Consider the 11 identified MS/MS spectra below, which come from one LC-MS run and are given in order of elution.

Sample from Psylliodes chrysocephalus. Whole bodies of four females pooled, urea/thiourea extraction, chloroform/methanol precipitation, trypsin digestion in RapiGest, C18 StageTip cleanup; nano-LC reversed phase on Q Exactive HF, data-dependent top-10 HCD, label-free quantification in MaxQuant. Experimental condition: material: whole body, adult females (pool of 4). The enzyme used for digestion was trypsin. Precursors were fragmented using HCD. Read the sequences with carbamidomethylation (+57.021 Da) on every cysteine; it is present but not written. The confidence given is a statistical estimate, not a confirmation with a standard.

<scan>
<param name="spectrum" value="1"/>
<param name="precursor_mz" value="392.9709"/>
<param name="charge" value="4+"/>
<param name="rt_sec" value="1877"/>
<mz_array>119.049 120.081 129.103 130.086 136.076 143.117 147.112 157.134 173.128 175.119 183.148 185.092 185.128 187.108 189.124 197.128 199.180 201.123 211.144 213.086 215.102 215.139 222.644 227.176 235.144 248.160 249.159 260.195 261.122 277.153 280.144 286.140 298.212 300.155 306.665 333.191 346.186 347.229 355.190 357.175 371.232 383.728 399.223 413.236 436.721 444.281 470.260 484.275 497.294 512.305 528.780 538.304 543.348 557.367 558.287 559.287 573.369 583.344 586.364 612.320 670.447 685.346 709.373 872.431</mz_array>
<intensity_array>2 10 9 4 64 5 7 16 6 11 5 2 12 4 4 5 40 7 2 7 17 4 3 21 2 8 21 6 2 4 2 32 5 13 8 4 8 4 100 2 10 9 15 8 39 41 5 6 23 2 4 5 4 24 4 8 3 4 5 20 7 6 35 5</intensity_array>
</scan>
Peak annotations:
- y_1 +R, 175.119
- y_4 +GHK, 497.294
- y_5 +D, 612.320
- y_5^2, 306.665
- y_6 +P, 709.373
- y_6^2, 355.190
- y_7 +Y, 872.431
- y_7^2, 436.721
- y_9^2 +AI, 528.780
- b_2 +VD, 215.102
- b_3 +A, 286.140
- b_4 +I, 399.223
- b_5 +L, 512.305
- b_6 +A, 583.344
- y_6-H2O^2, 346.186
- a_2, 187.108
- internal-AI-CO, 157.134
- internal-PD-CO, 185.092
- internal-AI, 185.128
- internal-IL-CO, 199.180
- internal-PD, 213.086
- internal-IL, 227.176
- internal-IY-CO, 249.159
- internal-YP, 261.122
- internal-IY, 277.153
- internal-AIL, 298.212
- internal-DAI, 300.155
- internal-DAIL, 413.236
- immonium Y, 136.076
Peptide candidates: {"VDAILAIYPDGHKR at M+1": "99%"}
Mods: none; Molecular formula: C71H114N20O20; Bond coverage: 10 of 13; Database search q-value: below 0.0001; Taxon: Psylliodes chrysocephalus; Observed mass: 1567.854 Da (M+1 peak); Order not shown by the fragments: V1-D2, G11-K13

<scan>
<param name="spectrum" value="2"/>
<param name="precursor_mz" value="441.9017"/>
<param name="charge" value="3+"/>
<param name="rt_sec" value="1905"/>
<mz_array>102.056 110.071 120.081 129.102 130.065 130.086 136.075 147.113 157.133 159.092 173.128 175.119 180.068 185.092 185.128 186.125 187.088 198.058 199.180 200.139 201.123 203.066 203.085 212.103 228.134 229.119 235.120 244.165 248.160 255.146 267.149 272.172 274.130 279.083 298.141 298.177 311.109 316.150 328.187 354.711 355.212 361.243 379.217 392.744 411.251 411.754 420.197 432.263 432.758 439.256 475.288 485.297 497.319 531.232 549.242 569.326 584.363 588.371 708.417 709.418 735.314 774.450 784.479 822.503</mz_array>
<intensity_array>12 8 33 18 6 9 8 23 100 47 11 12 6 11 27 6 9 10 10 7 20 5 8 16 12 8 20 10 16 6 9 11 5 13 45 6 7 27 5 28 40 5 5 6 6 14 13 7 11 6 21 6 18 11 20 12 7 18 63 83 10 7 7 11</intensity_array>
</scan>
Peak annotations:
- y_1 +K, 147.113
- y_2 +T, 248.160
- y_3 +L, 361.243
- y_4 +N, 475.288
- y_5 +L, 588.371
- y_6 +W, 774.450
- b_2 +HP, 235.120
- b_5 +GGA, 420.197
- b_6 +E, 549.242
- b_7 +W, 735.314
- y_1-H2O, 129.102
- y_1-NH3, 130.086
- y_6-NH3^2, 379.217
- b_3-H2O, 274.130
- b_6-H2O, 531.232
- internal-PGG, 212.103
- immonium E, 102.056
- immonium H, 110.071
- immonium W, 159.092
Peptide candidates: {"HPGGAEWLNLTK at M+1": "99%"}
Mods: none; Molecular formula: C60H91N17O17; Bond coverage: 8 of 11; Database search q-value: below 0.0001; Taxon: Psylliodes chrysocephalus; Observed mass: 1322.683 Da (M+1 peak); Order not shown by the fragments: H1-P2, G3-A5

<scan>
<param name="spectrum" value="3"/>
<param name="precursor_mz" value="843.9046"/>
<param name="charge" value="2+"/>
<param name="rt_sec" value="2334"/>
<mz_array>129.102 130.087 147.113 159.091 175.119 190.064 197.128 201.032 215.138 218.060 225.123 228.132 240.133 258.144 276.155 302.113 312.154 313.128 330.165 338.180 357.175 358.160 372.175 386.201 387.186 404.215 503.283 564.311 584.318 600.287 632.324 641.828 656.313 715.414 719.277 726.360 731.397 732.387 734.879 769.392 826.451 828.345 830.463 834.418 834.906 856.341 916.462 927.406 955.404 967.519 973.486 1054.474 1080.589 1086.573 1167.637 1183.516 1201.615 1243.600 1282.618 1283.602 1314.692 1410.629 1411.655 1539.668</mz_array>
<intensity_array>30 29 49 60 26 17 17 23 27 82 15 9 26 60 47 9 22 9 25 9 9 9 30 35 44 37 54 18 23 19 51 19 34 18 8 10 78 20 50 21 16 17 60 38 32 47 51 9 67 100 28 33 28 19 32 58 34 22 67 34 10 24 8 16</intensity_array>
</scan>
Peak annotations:
- y_1 +K, 147.113
- y_2 +E, 276.155
- y_3 +Q, 404.215
- y_4 +V, 503.283
- y_5 +E, 632.324
- y_6 +V, 731.397
- y_7 +V, 830.463
- y_8 +H, 967.519
- y_9 +L, 1080.589
- y_10 +S, 1167.637
- y_10^2, 584.318
- y_11^2 +D, 641.828
- y_12^2 +W, 734.879
- b_2 +GC, 218.060
- b_6, 719.277
- b_7 +H, 856.341
- b_8 +V, 955.404
- b_9 +V, 1054.474
- b_10 +E, 1183.516
- b_12 +VQ, 1410.629
- b_13 +E, 1539.668
- y_1-H2O, 129.102
- y_1-NH3, 130.087
- y_2-H2O, 258.144
- y_3-H2O, 386.201
- y_3-NH3, 387.186
- y_12-NH3^2, 726.360
- a_2, 190.064
- a_7, 828.345
- internal-VQ, 228.132
- internal-WD, 302.113
- internal-SLH, 338.180
- internal-EVQ, 357.175
- immonium W, 159.091
Peptide candidates: {"GCWDSLHVVEVQEK at M+1": "99%"}
Mods: only the fixed ones; Molecular formula: C73H112N20O24S; Bond coverage: 12 of 13; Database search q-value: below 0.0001; Taxon: Psylliodes chrysocephalus; Observed mass: 1685.795 Da (M+1 peak); Order not shown by the fragments: G1-C2

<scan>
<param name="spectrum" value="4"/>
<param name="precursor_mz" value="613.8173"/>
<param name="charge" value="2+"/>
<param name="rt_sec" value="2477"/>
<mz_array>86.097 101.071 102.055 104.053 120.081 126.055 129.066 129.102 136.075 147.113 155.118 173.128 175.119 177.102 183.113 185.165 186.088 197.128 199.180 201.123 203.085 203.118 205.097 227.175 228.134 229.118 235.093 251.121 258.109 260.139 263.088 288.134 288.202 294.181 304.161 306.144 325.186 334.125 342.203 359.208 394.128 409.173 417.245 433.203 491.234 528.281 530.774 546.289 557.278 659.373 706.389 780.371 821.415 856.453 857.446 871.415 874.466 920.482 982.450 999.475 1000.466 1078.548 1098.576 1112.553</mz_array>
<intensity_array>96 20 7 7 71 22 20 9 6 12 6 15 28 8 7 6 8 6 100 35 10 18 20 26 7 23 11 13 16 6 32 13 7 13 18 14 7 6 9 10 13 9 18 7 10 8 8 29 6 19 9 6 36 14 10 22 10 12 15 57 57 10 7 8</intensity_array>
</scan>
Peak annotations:
- y_1 +K, 147.113
- y_2 +F, 294.181
- y_6, 706.389
- y_7 +D, 821.415
- y_8 +V, 920.482
- y_10 +GT, 1078.548
- b_2 +FG, 205.097
- b_3 +T, 306.144
- y_1-H2O, 129.102
- y_10-H2O^2, 530.774
- b_3-H2O, 288.134
- a_2, 177.102
- immonium L/I, 86.097
- immonium F, 120.081
Peptide candidates: {"FGTVDNANLFK at M+1": "99%"}
Mods: none; Molecular formula: C56H84N14O17; Bond coverage: 7 of 10; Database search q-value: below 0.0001; Taxon: Psylliodes chrysocephalus; Observed mass: 1225.620 Da (M+1 peak); Order not shown by the fragments: N6-L9

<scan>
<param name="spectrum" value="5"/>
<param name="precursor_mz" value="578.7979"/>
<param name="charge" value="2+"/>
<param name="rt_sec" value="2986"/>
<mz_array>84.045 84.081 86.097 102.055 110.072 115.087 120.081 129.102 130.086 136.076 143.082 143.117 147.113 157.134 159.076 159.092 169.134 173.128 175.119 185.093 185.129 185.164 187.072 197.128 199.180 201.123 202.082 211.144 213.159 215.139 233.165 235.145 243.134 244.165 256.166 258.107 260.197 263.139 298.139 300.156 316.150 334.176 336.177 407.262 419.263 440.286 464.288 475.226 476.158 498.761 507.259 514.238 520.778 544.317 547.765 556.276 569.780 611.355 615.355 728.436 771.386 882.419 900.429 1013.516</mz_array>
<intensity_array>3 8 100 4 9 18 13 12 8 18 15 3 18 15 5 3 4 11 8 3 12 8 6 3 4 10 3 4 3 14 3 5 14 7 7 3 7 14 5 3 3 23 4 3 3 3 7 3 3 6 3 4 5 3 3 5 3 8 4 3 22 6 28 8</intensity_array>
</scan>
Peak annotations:
- y_1 +K, 147.113
- y_2 +I, 260.197
- y_3 +F, 407.262
- y_4 +G, 464.288
- y_5 +F, 611.355
- y_6 +C, 771.386
- y_7 +E, 900.429
- y_8 +I, 1013.516
- y_8^2, 507.259
- b_2 +AA, 143.082
- b_3 +I, 256.166
- y_1-H2O, 129.102
- y_1-NH3, 130.086
- y_7-H2O, 882.419
- a_2, 115.087
- precursor-NH3^2, 569.780
- internal-AI-CO, 157.134
- internal-AI, 185.129
- internal-IE-CO, 215.139
- internal-IE, 243.134
- immonium E-H2O, 84.045
- immonium K-NH3, 84.081
- immonium L/I, 86.097
- immonium E, 102.055
- immonium F, 120.081
Peptide candidates: {"AAIECFGFIK at M+1": "99%"}
Mods: only the fixed ones; Molecular formula: C54H82N12O14S; Bond coverage: 8 of 9; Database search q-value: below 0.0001; Taxon: Psylliodes chrysocephalus; Observed mass: 1155.581 Da (M+1 peak); Order not shown by the fragments: none

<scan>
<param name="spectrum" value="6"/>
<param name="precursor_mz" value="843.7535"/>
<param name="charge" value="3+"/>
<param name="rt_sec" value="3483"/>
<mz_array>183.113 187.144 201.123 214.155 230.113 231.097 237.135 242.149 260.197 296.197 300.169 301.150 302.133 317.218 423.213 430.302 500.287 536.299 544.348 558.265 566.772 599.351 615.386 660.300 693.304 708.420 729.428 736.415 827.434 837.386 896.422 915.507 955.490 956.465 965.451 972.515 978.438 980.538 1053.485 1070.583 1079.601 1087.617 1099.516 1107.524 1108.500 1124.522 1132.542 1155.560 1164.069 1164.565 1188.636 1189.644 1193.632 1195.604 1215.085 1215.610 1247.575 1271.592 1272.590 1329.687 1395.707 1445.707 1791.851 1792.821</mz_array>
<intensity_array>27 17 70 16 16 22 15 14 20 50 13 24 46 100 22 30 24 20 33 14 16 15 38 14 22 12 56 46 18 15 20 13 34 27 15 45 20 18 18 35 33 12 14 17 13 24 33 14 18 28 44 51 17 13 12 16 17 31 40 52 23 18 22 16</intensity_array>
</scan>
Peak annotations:
- y_2 +LK, 260.197
- y_3 +G, 317.218
- y_4 +I, 430.302
- y_16, 1792.821
- y_17^2 +H, 965.451
- y_20^2 +LWV, 1164.565
- y_21^2 +T, 1215.085
- b_2 +VT, 201.123
- b_4 +LW, 500.287
- b_5 +V, 599.351
- b_6 +H, 736.415
- b_8 +PF, 980.538
- b_9 +V, 1079.601
- b_10 +N, 1193.632
- b_12 +SD, 1395.707
- y_6-NH3^2, 300.169
- y_8-H2O, 827.434
- y_9-H2O, 955.490
- y_9-NH3, 956.465
- y_10-H2O^2, 558.265
- y_19-NH3^2, 1099.516
- y_20-H2O^2, 1155.560
- b_2-H2O, 183.113
- b_3-H2O, 296.197
- a_6, 708.420
- internal-VH, 237.135
- internal-VNS, 301.150
- internal-WVH, 423.213
- internal-LWVH, 536.299
- internal-PFVNSD, 660.300
Peptide candidates: {"VTLWVHPFVNSDCQDNADIGLK at M+1": "90%"}
Mods: only the fixed ones; Molecular formula: C112H170N30O35S; Bond coverage: 12 of 21; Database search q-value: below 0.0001; Taxon: Psylliodes chrysocephalus; Observed mass: 2528.239 Da (M+1 peak); Order not shown by the fragments: L3-W4, P7-F8, S11-D12, C13-D18, L21-K22

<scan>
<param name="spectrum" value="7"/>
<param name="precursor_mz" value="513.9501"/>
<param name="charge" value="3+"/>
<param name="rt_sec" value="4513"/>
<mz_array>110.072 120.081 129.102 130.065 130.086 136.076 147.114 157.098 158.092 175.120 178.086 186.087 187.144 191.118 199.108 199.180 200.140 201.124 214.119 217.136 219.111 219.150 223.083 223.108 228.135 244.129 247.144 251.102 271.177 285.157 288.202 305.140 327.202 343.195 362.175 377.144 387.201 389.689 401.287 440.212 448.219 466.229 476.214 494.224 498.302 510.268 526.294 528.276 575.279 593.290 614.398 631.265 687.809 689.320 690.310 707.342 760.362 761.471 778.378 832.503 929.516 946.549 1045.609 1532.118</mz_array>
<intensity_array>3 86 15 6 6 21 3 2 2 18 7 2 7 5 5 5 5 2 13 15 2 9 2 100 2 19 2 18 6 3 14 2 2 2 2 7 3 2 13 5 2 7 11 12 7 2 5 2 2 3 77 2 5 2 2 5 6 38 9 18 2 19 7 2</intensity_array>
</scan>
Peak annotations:
- y_1 +R, 175.120
- y_2 +L, 288.202
- y_3 +I, 401.287
- y_5 +VN, 614.398
- y_6 +F, 761.471
- y_7 +A, 832.503
- y_8 +N, 946.549
- y_9 +V, 1045.609
- b_2 +SY, 251.102
- b_5 +SGV, 494.224
- b_6 +V, 593.290
- b_7 +N, 707.342
- b_8 +A, 778.378
- y_1-NH3, 158.092
- y_2-NH3, 271.177
- y_4-NH3, 498.302
- y_8-NH3, 929.516
- b_4-H2O, 377.144
- b_5-H2O, 476.214
- b_6-H2O, 575.279
- b_7-H2O, 689.320
- b_7-NH3, 690.310
- b_8-H2O, 760.362
- a_2, 223.108
- a_5, 466.229
- internal-GV-CO, 129.102
- internal-GV, 157.098
- internal-NA, 186.087
- internal-AF-CO, 191.118
- internal-NI-CO, 200.140
- internal-VN, 214.119
- internal-AF, 219.111
- internal-FV-CO, 219.150
- internal-NI, 228.135
- internal-SGV, 244.129
- internal-FV, 247.144
- internal-VNA, 285.157
- internal-VNI, 327.202
- internal-SGVV, 343.195
- immonium F, 120.081
- immonium Y, 136.076
Peptide candidates: {"SYSGVVNAFVNILR at M+1": "99%"}
Mods: none; Molecular formula: C70H111N19O20; Bond coverage: 9 of 13; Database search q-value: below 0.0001; Taxon: Psylliodes chrysocephalus; Observed mass: 1538.828 Da (M+1 peak); Order not shown by the fragments: S1-Y2, S3-V5, V10-N11

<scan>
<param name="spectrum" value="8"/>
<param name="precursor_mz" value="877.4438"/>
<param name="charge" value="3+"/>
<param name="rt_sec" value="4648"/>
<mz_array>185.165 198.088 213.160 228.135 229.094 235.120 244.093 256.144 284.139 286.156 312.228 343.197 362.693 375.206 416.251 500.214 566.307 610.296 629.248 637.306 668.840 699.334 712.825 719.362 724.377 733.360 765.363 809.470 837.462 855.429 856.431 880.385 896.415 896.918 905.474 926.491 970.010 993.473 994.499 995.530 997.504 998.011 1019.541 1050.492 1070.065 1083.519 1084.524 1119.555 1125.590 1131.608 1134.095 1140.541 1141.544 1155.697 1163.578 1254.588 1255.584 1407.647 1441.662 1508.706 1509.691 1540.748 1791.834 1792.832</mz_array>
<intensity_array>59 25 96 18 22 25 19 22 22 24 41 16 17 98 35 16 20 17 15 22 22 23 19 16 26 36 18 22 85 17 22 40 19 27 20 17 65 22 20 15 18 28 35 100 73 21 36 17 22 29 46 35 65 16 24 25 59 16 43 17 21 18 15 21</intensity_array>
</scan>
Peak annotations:
- y_3 +PMK, 375.206
- y_5 +FD, 637.306
- y_6 +Q, 765.363
- y_7 +D, 880.385
- y_8 +L, 993.473
- y_9 +G, 1050.492
- y_10 +L, 1163.578
- y_12 +DE, 1407.647
- y_13 +T, 1508.706
- y_15 +PW, 1791.834
- y_15^2, 896.415
- b_3 +KVD, 343.197
- b_6 +FPH, 724.377
- b_6^2, 362.693
- b_7 +L, 837.462
- b_11^2, 668.840
- b_12^2 +E, 733.360
- a_7, 809.470
- internal-PWTD, 500.214
- y_15^2 M+1, 896.918
- y_15 M+1, 1792.832
Peptide candidates: {"KVDFPHLPWTDELGLDQFDPMK at M+2": "90%"}
Mods: none; Molecular formula: C122H178N28O35S; Bond coverage: 13 of 21; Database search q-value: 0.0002; Taxon: Psylliodes chrysocephalus; Observed mass: 2629.310 Da (M+2 peak); Order not shown by the fragments: K1-D3, F4-H6, P8-W9, F18-D19, P20-K22

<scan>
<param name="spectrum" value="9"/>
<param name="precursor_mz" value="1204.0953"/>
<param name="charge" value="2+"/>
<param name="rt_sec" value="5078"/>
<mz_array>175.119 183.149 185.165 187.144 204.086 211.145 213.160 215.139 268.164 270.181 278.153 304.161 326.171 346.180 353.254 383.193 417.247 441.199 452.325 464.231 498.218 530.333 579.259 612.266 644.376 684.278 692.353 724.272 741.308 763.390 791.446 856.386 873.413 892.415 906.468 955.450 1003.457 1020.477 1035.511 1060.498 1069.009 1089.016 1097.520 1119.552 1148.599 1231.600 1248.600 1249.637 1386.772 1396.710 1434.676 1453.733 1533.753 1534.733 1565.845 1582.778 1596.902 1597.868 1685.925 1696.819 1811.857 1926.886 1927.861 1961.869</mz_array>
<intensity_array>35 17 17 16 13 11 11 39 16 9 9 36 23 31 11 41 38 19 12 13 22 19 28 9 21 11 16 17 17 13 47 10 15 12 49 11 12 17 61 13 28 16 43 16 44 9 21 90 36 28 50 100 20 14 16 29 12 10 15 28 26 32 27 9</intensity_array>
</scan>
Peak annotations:
- y_1 +R, 175.119
- y_2 +E, 304.161
- y_3 +L, 417.247
- y_4 +L, 530.333
- y_5 +N, 644.376
- y_6 +F, 791.446
- y_7 +D, 906.468
- y_8 +E, 1035.511
- y_9 +L, 1148.599
- y_10 +T, 1249.637
- y_11 +F, 1396.710
- y_12 +G, 1453.733
- y_13 +E, 1582.778
- y_14 +N, 1696.819
- y_15 +D, 1811.857
- y_16 +D, 1926.886
- y_17^2 +L, 1020.477
- y_18^2 +P, 1069.009
- y_19^2 +G, 1097.520
- b_2 +VL, 213.160
- b_3 +G, 270.181
- y_18-NH3^2, 1060.498
- y_19-NH3^2, 1089.016
- a_2, 185.165
- internal-PL-CO, 183.149
- internal-TL-CO, 187.144
- internal-PL, 211.145
- internal-TL, 215.139
- internal-LGP, 268.164
- internal-PLD, 326.171
- internal-GPLD, 383.193
- internal-PLDD, 441.199
Peptide candidates: {"VLGPLDDNEGFTLEDFNLLER at M+1": "99%"}
Mods: none; Molecular formula: C107H164N26O37; Bond coverage: 19 of 20; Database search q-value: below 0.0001; Taxon: Psylliodes chrysocephalus; Observed mass: 2406.176 Da (M+1 peak); Order not shown by the fragments: V1-L2

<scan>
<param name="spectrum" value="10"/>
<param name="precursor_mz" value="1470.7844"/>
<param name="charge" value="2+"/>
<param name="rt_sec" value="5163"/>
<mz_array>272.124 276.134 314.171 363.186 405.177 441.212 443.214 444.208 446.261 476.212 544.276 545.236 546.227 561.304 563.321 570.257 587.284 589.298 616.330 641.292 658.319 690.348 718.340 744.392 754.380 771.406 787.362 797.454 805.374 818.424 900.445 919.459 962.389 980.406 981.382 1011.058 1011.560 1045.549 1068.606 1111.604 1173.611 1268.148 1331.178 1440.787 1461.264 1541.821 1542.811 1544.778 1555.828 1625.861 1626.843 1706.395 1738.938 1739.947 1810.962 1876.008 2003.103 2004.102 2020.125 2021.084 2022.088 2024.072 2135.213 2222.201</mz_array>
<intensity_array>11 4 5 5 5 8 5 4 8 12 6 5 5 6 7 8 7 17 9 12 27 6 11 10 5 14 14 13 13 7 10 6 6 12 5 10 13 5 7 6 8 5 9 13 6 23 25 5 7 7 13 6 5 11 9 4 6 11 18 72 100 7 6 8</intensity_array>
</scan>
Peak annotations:
- y_4, 446.261
- y_7 +HTL, 797.454
- y_10 +SAI, 1068.606
- y_14, 1440.787
- y_16 +AD, 1626.843
- y_17 +L, 1739.947
- y_18 +A, 1810.962
- y_20 +PL, 2021.084
- y_20^2, 1011.058
- b_3 +GFA, 276.134
- b_4 +E, 405.177
- b_5 +A, 476.212
- b_6 +L, 589.298
- b_7 +E, 718.340
- b_8 +S, 805.374
- y_20-H2O, 2003.103
- y_20-NH3, 2004.102
- b_8-H2O, 787.362
- b_9-H2O, 900.445
- b_27-H2O^2, 1331.178
- a_6, 561.304
- a_7, 690.348
- precursor-NH3^2, 1461.264
- internal-AEA, 272.124
- internal-EAL, 314.171
- internal-EALE, 443.214
- y_20^2 M+1, 1011.560
- y_20 M+1, 2022.088
Peptide candidates: {"GFAEALESIPLALADN[Deamidated]SGLSAIHTLGEIK at M+2": "90%"}
Mods: deamidation on N16; Molecular formula: C131H212N32O44; Bond coverage: 14 of 28; Taxon: Psylliodes chrysocephalus; Observed mass: 2939.554 Da (M+2 peak); Order not shown by the fragments: G1-A3, P10-L11, A14-D15, N16-L19, S20-I22, H23-L25, G26-K29

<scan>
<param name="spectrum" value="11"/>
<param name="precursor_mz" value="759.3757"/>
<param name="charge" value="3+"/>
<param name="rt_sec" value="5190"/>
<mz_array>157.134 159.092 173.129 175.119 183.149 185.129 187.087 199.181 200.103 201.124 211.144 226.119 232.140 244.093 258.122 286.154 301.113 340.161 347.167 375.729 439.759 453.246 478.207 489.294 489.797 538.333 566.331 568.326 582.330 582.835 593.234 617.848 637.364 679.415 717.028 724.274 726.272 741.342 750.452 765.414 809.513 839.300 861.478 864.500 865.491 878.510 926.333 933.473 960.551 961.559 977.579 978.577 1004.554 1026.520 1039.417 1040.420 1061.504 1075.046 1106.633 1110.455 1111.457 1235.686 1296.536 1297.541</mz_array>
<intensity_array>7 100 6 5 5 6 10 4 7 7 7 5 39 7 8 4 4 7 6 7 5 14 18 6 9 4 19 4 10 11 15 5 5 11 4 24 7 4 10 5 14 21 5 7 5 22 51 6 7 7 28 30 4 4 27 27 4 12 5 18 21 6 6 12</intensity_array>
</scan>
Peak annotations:
- y_1 +R, 175.119
- y_2 +G, 232.140
- y_3 +D, 347.167
- y_4 +M, 478.207
- y_5 +D, 593.234
- y_6 +M, 724.274
- y_7 +D, 839.300
- y_8 +S, 926.333
- y_9 +L, 1039.417
- y_10 +A, 1110.455
- y_11 +W, 1296.536
- b_2 +LP, 211.144
- b_4 +QN, 453.246
- b_5 +I, 566.331
- b_6 +L, 679.415
- b_7 +A, 750.452
- b_8 +Q, 878.510
- b_9 +V, 977.579
- b_8-NH3, 861.478
- b_9-NH3, 960.551
- a_2, 183.149
- a_5, 538.333
- internal-LA-CO, 157.134
- internal-LS-CO, 173.129
- internal-LA, 185.129
- internal-AQ, 200.103
- internal-LS, 201.124
- internal-PQ, 226.119
- internal-WA, 258.122
- internal-VW, 286.154
- internal-PQN, 340.161
- internal-PQNILA, 637.364
- immonium W, 159.092
- b_9-NH3 M+1, 961.559
- b_9 M+1, 978.577
- y_9 M+1, 1040.420
- y_10 M+1, 1111.457
- y_11 M+1, 1297.541
Peptide candidates: {"LPQNILAQVWALSDMDMDGR at M+3": "99%"}
Mods: none; Molecular formula: C98H157N27O31S2; Bond coverage: 17 of 19; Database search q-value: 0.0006; Taxon: Psylliodes chrysocephalus; Observed mass: 2275.105 Da (M+3 peak); Order not shown by the fragments: L1-P2, Q3-N4